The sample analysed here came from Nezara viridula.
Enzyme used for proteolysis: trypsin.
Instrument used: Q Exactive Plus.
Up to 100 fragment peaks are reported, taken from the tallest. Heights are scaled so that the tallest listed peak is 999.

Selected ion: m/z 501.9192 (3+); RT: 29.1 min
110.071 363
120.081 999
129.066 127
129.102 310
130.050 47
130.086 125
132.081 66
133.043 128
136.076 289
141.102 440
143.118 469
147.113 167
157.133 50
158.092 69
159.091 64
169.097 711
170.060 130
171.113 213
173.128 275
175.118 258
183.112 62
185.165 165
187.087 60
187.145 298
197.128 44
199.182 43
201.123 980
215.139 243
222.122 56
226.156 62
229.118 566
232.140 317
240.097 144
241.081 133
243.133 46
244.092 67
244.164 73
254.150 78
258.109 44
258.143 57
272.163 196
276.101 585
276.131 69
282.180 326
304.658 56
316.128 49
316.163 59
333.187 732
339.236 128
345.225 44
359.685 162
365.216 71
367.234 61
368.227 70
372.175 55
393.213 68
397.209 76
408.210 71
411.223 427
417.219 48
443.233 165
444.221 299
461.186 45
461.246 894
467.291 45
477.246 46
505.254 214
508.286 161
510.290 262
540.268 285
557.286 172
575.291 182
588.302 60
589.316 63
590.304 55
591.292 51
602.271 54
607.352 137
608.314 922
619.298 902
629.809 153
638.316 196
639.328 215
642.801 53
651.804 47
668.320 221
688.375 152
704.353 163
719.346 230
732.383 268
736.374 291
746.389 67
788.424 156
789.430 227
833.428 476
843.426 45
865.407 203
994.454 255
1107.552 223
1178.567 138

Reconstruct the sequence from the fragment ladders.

The precursor's neutral mass is 1502.736 Da, given m/z 501.9192 and charge 3+.

y ions in order from the C-terminus, measured from water plus a proton (19.018):
y1 175.118: +156.100 = R
y2 232.140: +57.022 = G
y3 333.187: +101.047 = T
y4 461.246: +128.059 = Q
y5 608.314: +147.068 = F
y6 736.374: +128.060 = Q
y7 865.407: +129.033 = E
y8 994.454: +129.047 = E
y9 1107.552: +113.098 = L/I
Remainder from the last y ion to MH+: 396.19 = unidentified residues

With a proton (1.007) as the starting point, the b ladder from the N-terminus reads:
b2 229.118: +228.111 = a gap that may be D + L/I, or E + V, or M + P (this step gives no order)
b4 397.209: +168.091 = a gap that may be A + P (this step gives no order)
b5 510.290: +113.081 = L/I
b6 639.328: +129.038 = E

Together the steps give [gap 228.111][gap 168.091]LEEQFQTGR, with each open stretch written as its mass. L = Leu or Ile.

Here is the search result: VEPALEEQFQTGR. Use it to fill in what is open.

228.111: VE, 228.111 by calculation
168.091: PA, 168.090 by calculation
Total: 1502.737 Da calculated, 1502.736 Da from the precursor.

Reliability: 99%
Explained peaks:
m/z 120.08: imm F
m/z 141.10: int PA-CO
m/z 158.09: y1-NH3
m/z 169.10: int PA
m/z 175.12: y1
m/z 201.12: a2
m/z 215.14: int LE-CO
m/z 222.12: y4-H2O++
m/z 229.12: b2
m/z 232.14: y2
m/z 240.10: int EQ-H2O
m/z 243.13: int LE
m/z 258.11: int EQ
m/z 282.18: int PAL
m/z 304.66: y5++
m/z 316.16: y3-NH3
m/z 333.19: y3
m/z 359.69: y6-H2O++
m/z 372.18: int LEE
m/z 397.21: b4
m/z 411.22: int EPAL
m/z 443.23: y4-H2O
m/z 444.22: y4-NH3
m/z 461.25: y4
m/z 510.29: b5
m/z 540.27: int PALEE
m/z 590.30: y5-H2O
m/z 591.29: y5-NH3
m/z 608.31: y5
m/z 629.81: y11-NH3++
m/z 638.32: y11++
m/z 639.33: b6
m/z 668.32: int PALEEQ
m/z 719.35: y6-NH3
m/z 736.37: y6
m/z 865.41: y7
m/z 994.45: y8
m/z 1107.55: y9
m/z 1178.57: y10